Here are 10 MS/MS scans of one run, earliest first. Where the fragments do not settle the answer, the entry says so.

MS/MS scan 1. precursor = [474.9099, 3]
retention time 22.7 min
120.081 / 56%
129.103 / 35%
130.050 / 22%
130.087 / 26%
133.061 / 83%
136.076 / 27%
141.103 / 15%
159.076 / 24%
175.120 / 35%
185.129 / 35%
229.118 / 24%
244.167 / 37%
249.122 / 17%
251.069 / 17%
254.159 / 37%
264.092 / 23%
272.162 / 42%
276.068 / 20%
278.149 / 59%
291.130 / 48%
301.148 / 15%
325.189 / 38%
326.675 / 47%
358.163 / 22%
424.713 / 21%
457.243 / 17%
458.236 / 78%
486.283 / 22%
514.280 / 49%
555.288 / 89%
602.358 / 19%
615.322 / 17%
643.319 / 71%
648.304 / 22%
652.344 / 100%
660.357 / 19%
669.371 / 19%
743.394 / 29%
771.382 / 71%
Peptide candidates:
1. RPPYEQPPPGER, probability 0.99
Theoretical neutral mass: 1421.7052 Da
Specificity: one end was not made by the enzyme
Assigned peaks: 136.076 (immonium Y), 175.120 (y1), 254.159 (b2), 278.149 (y5++), 326.675 (y6++), 458.236 (y4), 486.283 (a4), 514.280 (b4), 555.288 (y5), 615.322 (a5), 643.319 (b5), 652.344 (y6), 771.382 (b6)

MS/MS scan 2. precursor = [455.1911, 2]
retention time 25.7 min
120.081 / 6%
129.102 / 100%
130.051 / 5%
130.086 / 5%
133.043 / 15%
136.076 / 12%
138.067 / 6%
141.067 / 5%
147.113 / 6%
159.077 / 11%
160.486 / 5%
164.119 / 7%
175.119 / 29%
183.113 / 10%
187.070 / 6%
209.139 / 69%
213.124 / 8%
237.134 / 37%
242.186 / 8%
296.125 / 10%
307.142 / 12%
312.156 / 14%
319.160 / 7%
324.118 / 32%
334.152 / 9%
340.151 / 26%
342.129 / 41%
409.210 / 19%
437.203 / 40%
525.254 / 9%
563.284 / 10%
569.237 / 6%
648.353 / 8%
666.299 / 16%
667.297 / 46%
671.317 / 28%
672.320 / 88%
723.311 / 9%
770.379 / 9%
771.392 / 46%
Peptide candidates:
1. GEC(cam)PFGDK, probability 0.70
2. anything else, probability 0.30
Assigned peaks: 120.081 (immonium F), 129.102 (y1-H2O), 130.086 (y1-NH3), 133.043 (immonium C(cam)), 147.113 (y1), 159.077 (a2), 187.070 (b2), 319.160 (y3), 563.284 (y5), 723.311 (y6)

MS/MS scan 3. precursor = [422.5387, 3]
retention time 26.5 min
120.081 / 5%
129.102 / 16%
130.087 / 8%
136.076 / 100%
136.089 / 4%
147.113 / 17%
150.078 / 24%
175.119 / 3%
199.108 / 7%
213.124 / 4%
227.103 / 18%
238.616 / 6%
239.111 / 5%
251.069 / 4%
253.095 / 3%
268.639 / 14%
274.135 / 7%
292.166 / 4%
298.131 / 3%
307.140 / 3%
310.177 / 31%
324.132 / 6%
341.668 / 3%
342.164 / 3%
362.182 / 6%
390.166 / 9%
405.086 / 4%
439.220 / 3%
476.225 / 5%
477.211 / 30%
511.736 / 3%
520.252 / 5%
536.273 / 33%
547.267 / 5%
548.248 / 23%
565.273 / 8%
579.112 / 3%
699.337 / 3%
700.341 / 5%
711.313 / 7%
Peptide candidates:
1. QLHDAYPEYK via the M+2 peak, probability 0.99
Theoretical neutral mass: 1262.5932 Da
Assigned peaks: 129.102 (y1-H2O), 130.087 (y1-NH3), 136.076 (immonium Y), 147.113 (y1), 199.108 (int(PE-CO)), 227.103 (int(PE)), 238.616 (b4-H2O++), 239.111 (b4-NH3++), 253.095 (int(HD)), 268.639 (y4++), 274.135 (b5-H2O++), 292.166 (y2-H2O), 310.177 (y2), 324.132 (int(HDA)), 362.182 (b3-NH3), 390.166 (int(YPE)), 439.220 (y3), 476.225 (b4-H2O), 477.211 (b4-NH3), 511.736 (y8++), 536.273 (y4), 547.267 (b5-H2O), 548.248 (b5-NH3), 565.273 (b5), 699.337 (y5), 700.341 (y5 isotope), 711.313 (b6-NH3)

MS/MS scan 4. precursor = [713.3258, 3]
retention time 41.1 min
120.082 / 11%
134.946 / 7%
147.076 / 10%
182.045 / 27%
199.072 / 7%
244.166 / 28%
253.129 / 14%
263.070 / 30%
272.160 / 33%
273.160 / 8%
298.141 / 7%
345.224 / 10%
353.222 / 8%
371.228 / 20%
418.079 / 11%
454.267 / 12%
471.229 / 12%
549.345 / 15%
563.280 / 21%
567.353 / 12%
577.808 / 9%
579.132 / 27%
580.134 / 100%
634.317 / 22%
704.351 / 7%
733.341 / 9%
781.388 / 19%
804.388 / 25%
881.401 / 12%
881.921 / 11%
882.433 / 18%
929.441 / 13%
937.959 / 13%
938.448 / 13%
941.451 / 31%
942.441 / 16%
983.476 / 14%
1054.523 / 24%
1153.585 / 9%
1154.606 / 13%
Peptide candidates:
1. DM(ox)LNNIGHNETTFASTAER via the M+1 peak, probability 0.90
Theoretical neutral mass: 2135.9542 Da
Assigned peaks: 120.082 (immonium F), 199.072 (b2-CH4SO), 263.070 (b2), 563.280 (y5), 634.317 (y6), 781.388 (y7), 881.401 (y16++), 882.433 (y8), 929.441 (y17-NH3++), 937.959 (y17++), 983.476 (y9)

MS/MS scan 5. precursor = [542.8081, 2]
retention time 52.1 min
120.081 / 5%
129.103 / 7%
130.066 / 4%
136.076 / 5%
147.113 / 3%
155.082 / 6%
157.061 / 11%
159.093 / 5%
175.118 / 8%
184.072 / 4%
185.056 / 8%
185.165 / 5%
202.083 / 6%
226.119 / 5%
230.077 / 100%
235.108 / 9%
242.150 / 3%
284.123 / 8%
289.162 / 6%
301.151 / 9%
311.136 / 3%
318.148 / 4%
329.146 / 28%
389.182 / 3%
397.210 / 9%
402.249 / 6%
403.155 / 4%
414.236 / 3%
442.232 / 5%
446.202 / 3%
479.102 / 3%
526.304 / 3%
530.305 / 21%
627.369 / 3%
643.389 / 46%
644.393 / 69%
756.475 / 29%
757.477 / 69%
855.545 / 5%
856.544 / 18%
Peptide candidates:
1. NN(deam)VIIQLNR, probability 0.65
2. N(deam)NVIIQLNR, probability 0.35
The fragments leave the site open.
Assigned peaks (first sequence): 175.118 (y1), 202.083 (a2), 230.077 (b2), 242.150 (int(IQ)), 289.162 (y2), 301.151 (a3), 311.136 (b3-H2O), 329.146 (b3), 402.249 (y3), 414.236 (a4), 442.232 (b4), 530.305 (y4), 643.389 (y5), 756.475 (y6), 855.545 (y7)

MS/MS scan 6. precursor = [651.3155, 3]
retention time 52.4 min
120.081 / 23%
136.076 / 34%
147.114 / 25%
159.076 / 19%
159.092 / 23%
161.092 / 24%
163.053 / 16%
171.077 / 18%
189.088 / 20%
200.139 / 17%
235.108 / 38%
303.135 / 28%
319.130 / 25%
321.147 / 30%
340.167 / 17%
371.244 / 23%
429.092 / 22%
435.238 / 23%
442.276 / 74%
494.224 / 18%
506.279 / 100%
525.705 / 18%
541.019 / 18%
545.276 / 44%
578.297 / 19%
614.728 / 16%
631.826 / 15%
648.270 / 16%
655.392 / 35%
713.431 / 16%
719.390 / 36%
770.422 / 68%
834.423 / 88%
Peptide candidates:
1. TSTGFNGPGANIDNVALM(ox)R via the M+1 peak, probability 0.80
2. TSTGFN(deam)GPGANIDNVALM(ox)R, probability 0.10
The 1 Da shift has two readings: isotope or deamidation.
Assigned peaks (first sequence): 120.081 (immonium F), 161.092 (a2), 171.077 (b2-H2O), 189.088 (b2), 371.244 (y3-CH4SO), 435.238 (y3), 442.276 (y4-CH4SO), 494.224 (b5), 506.279 (y4), 648.270 (b7-NH3), 655.392 (y6-CH4SO), 719.390 (y6), 770.422 (y7-CH4SO), 834.423 (y7)

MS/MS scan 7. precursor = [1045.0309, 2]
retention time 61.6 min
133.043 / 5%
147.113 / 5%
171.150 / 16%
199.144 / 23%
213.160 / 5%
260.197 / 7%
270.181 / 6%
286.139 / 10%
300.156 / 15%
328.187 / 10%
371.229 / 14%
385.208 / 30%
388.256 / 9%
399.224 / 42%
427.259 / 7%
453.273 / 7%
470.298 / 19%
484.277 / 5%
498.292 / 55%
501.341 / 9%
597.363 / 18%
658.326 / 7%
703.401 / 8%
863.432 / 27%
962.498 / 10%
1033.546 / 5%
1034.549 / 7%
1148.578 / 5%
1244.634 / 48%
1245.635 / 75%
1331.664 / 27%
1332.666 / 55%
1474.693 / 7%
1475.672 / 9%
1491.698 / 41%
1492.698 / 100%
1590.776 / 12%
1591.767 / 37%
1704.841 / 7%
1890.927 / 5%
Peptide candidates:
1. VVADLVC(cam)SPNAVC(cam)SDIQLK via the M+1 peak, probability 0.99
Theoretical neutral mass: 2087.0391 Da
Assigned peaks: 133.043 (immonium C(cam)), 147.113 (y1), 171.150 (a2), 199.144 (b2), 213.160 (int(LV)), 260.197 (y2), 270.181 (b3), 286.139 (int(VAD)), 300.156 (int(ADL)), 328.187 (int(DLV)), 371.229 (y3-NH3), 385.208 (b4), 388.256 (y3), 399.224 (int(VADL)), 470.298 (a5), 498.292 (b5), 501.341 (y4), 597.363 (b6), 703.401 (y6), 863.432 (y7), 962.498 (y8), 1033.546 (y9), 1034.549 (y9 isotope), 1244.634 (y11), 1245.635 (y11 isotope), 1331.664 (y12), 1332.666 (y12 isotope), 1491.698 (y13), 1492.698 (y13 isotope), 1590.776 (y14), 1591.767 (y14 isotope)

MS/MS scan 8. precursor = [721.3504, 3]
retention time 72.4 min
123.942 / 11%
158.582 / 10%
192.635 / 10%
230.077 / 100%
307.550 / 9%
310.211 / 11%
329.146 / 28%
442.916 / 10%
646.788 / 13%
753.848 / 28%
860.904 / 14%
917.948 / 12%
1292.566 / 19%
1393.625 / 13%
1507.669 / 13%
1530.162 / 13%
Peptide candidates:
1. DNVLTIITDYTGHDQNSQK, probability 0.90
Theoretical neutral mass: 2161.0287 Da
Assigned peaks: 230.077 (b2), 329.146 (b3), 646.788 (y11++), 753.848 (y13++), 860.904 (y15++), 1292.566 (y11), 1393.625 (y12)

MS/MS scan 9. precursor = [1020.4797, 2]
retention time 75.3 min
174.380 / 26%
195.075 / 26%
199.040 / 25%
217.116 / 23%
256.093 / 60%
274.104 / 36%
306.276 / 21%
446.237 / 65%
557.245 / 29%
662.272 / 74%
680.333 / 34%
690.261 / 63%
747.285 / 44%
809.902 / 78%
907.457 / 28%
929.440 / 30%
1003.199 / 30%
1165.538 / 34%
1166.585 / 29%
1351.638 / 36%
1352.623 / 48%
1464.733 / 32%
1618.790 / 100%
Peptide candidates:
1. DSAFPGLWEENIYAPSSR via the M+1 peak, probability 0.90
Theoretical neutral mass: 2037.9432 Da
Assigned peaks: 256.093 (b3-H2O), 274.104 (b3), 446.237 (y4), 557.245 (b6-H2O), 680.333 (y6), 809.902 (y14++), 907.457 (y8), 1165.538 (y10), 1351.638 (y11), 1464.733 (y12), 1618.790 (y14)

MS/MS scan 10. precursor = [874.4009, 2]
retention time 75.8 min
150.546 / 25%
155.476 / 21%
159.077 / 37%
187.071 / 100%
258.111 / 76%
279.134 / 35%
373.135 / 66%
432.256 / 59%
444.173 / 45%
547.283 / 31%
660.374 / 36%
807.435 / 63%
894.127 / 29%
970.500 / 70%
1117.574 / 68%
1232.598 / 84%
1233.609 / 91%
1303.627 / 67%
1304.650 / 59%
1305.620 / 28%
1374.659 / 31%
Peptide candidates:
1. DAADAADFYFLDGTVR via the M+1 peak, probability 0.99
Theoretical neutral mass: 1745.7897 Da
Assigned peaks: 159.077 (a2), 187.071 (b2), 258.111 (b3), 373.135 (b4), 432.256 (y4), 444.173 (b5), 547.283 (y5), 660.374 (y6), 807.435 (y7), 970.500 (y8), 1117.574 (y9), 1232.598 (y10), 1233.609 (y10 isotope), 1303.627 (y11), 1374.659 (y12)

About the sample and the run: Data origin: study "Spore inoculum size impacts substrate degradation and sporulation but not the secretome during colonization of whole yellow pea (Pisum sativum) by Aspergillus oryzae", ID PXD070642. The study's record names Lathyrus oleraceus and Aspergillus oryzae RIB40. The study asks how spore inoculum size affects solid-state fermentation of whole yellow pea by Aspergillus oryzae, grown for 7 days. Aqueous extracts of colonized peas from different inoculum sizes were compared by secretome proteomics, alongside enzyme assays, colonization, biomass loss and sporulation. Sample details: material: aqueous extract of colonized pea; time: 7 days; medium: whole yellow pea (solid-state fermentation). Enzyme used for proteolysis: trypsin. Mass spectrometer: Orbitrap Exploris 480.